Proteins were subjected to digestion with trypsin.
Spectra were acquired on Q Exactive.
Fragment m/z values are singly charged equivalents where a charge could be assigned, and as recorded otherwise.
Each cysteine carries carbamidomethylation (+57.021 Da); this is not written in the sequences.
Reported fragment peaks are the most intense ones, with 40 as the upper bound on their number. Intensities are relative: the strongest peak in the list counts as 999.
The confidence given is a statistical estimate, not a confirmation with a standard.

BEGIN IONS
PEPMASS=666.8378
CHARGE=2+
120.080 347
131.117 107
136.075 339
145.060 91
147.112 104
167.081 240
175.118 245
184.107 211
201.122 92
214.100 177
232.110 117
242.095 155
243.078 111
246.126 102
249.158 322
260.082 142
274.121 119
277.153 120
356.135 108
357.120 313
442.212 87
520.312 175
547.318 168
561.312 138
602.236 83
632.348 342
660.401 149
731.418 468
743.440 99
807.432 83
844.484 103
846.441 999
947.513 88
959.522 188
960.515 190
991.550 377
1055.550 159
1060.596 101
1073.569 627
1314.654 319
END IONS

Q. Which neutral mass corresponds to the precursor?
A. In daltons, 1331.661, from (m/z − 1.00728) × 2.

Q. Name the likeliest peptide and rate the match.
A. QMNIDVATWVR (very strong)

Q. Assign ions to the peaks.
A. y1 at 175.118; y4 at 561.312; y5 at 632.348; y6 at 731.418; y7 at 846.441; y8 at 959.522; y9 at 1073.569; y9-H2O at 1055.550; b2-H2O at 242.095; b2-NH3 at 243.078; b3-H2O at 356.135; b3-NH3 at 357.120; a2 at 232.110

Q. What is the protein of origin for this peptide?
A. Serine/threonine-protein kinase N1 (PKN1, Q16512), residues 507 to 517.

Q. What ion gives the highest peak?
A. The peak at m/z 846.441 is the ion y7, which here means the last 7 residues (DVATWVR), charge 1+.

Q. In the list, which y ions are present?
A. y1, y4, y5, y6, y7, y8 and y9.

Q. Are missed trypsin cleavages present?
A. No missed sites.